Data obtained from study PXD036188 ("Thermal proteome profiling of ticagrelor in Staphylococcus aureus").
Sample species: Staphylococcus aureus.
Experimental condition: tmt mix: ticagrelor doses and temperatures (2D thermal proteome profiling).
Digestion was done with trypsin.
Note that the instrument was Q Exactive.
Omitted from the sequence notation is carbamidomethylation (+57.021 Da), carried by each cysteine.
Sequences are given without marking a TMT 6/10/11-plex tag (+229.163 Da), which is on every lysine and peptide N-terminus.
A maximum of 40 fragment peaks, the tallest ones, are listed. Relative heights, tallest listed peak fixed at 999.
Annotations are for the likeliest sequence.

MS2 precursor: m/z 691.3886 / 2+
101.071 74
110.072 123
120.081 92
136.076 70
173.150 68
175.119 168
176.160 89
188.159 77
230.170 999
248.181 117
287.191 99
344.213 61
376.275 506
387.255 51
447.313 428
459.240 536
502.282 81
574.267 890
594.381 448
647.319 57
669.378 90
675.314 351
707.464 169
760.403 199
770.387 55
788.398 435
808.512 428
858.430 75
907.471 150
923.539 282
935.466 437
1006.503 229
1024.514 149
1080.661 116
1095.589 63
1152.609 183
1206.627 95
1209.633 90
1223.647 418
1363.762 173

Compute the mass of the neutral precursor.
1380.763 Da; that is (m/z − 1.00728) times 2.

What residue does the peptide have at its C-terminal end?
Lysine, i.e. K.

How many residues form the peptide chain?
Its length is 9 residues.

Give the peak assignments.
230.170 [cleaved tag]; 574.267 [b(4)]; 459.240 [b(3)]; 376.275 [y(1)]; 594.381 [y(3)]; 935.466 [b(7)]; 788.398 [b(6)]; 447.313 [y(2)]; 808.512 [y(5)]; 675.314 [b(5)]; 923.539 [y(6)]; 1006.503 [b(8)]; 760.403 [a(6)]; 707.464 [y(4)]; 907.471 [a(7)]; 287.191 [b(1)]; 120.081 [immonium F]; 1095.589 [y(8)]; 344.213 [b(2)]; 647.319 [a(5)]; 770.387 [b(6)-18]

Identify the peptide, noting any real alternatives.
{"GGDDTLFAK": "secure, 99%"}

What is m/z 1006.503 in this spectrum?
The identity of the m/z 1006.503 peak is b(8): the first 8 residues (GGDDTLFA), charge 1+.

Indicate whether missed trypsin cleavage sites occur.
None were missed.

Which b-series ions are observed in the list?
b1, b2, b3, b4, b5, b6, b7 and b8.